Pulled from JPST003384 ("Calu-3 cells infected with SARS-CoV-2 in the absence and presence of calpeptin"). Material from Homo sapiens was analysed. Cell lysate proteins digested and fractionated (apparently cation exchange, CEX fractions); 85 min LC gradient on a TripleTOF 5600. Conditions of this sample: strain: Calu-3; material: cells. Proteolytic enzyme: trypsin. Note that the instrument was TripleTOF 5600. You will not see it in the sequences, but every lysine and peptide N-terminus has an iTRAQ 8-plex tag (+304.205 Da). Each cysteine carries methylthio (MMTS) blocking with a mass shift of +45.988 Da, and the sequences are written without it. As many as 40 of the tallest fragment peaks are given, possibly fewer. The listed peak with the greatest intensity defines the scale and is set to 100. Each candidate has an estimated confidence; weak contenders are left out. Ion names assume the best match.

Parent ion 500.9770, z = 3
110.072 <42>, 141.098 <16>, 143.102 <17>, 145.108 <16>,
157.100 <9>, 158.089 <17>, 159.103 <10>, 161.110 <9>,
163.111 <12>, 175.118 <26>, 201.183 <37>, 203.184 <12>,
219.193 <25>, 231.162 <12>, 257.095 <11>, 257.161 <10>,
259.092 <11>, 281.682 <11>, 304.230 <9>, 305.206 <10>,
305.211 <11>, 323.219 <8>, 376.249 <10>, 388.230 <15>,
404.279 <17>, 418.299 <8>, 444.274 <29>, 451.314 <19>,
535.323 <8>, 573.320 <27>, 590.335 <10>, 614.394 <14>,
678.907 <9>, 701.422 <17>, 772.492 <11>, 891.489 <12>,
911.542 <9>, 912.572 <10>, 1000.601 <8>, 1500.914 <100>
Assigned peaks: 175.118 = y_1, 388.230 = y_3, 614.394 = y_5, 701.422 = y_6, 231.162 = b_1^2, 444.274 = b_5^2, 1000.601 = b_6, 257.161 = y_2-NH3, 573.320 = b_2-NH3, 1500.914 = precursor, 305.211 = tag ion
Candidate peptides: {"REPLSLINVR": 0.99}
Molecular formula: C59[13C]7H117N20[15N]O18
Theoretical neutral mass: 1499.9091 Da
From protein: Serine/threonine-protein phosphatase PGAM5, mitochondrial (PGAM5, Q96HS1)
Protein positions: 65-74
Measured neutral mass: 1499.909 Da